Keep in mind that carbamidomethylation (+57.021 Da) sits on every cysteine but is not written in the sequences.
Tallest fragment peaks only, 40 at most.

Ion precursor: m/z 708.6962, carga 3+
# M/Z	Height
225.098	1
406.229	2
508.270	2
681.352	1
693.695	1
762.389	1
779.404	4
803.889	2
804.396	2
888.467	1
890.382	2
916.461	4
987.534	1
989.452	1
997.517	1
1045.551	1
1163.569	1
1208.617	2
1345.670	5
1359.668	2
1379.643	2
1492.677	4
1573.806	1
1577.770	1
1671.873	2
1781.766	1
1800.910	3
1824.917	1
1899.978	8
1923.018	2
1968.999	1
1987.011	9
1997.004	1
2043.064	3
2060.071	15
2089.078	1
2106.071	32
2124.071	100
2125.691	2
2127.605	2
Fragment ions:
- 225.098: b2
- 406.229: y4
- 508.270: b9²⁺
- 779.404: b7
- 888.467: a8
- 916.461: b8
- 997.517: b9-H2O
- 1045.551: y10-CH4SO
- 1208.617: y11
- 1345.670: y12
- 1492.677: b13
- 1671.873: y15
- 1800.910: y16
- 1899.978: y17
- 1923.018: y18-CH4SO
- 1968.999: y18-H2O
- 1987.011: y18
- 2124.071: precursor
Proposed sequence: HSVEVQVHVM[+15.9949]SENILTGTK [confident, 99%]
Mods: oxidation on M10; Chemical formula: C90H150N26O31S; Precursor mass error: -0.6 ppm; Matched intensity: 66%; Bonds covered: 9 of 18; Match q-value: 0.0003; Source protein: Cytosolic acyl coenzyme A thioester hydrolase (Acot7, Q91V12); Residues: 135-153; Precursor neutral mass: 2123.067 Da; Order not fixed by the main ion series: V5-V7, M10-N13, T16-K19

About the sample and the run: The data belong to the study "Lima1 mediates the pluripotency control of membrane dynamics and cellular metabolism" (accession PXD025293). The sample derives from Mus musculus. Digestion enzyme: trypsin. Data were collected on timsTOF Pro. Charge deconvolution was applied to those fragments whose charge was readable.